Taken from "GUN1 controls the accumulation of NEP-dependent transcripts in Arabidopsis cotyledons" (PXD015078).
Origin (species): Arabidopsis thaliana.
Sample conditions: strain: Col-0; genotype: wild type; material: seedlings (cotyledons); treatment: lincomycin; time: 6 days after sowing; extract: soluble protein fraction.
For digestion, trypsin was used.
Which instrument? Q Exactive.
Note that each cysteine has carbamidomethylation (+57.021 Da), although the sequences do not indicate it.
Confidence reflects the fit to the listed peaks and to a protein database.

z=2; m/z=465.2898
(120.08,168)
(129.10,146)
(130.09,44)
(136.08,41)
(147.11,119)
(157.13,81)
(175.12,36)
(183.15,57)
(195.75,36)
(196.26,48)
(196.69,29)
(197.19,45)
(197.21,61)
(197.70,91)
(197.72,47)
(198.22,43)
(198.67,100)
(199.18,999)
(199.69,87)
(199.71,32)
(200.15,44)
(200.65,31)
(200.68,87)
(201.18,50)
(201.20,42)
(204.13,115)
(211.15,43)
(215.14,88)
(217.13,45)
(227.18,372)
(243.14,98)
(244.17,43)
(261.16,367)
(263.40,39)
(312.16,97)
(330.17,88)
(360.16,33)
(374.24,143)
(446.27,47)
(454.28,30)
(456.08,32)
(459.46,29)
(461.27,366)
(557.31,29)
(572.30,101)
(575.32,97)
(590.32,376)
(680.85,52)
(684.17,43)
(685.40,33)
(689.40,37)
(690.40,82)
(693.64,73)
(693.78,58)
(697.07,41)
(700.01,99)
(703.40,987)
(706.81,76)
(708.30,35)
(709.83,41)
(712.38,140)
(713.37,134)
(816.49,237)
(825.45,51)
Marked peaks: 147.11 y1 +K, 204.13 y2 +G, 261.16 y3 +G, 374.24 y4 +L, 461.27 y5 +S, 590.32 y6 +E, 703.40 y7 +L, 816.49 y8 +L, 227.18 b2 +LL, 129.10 y1-18, 130.09 y1-17, 572.30 y6-18, 685.40 y7-18, 199.18 a2, 215.14 int LE-28, 243.14 int LE, 312.16 int LES-18, 330.17 int LES
First choice: LLLESLGGK
Estimated confidence: 99%
Mods: none
Formula: C42H76N10O13
Precursor error: +6.1 ppm
Cleavages seen: 8 of 8
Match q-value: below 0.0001
Measured neutral mass: 928.565 Da
Order not shown by the fragments: none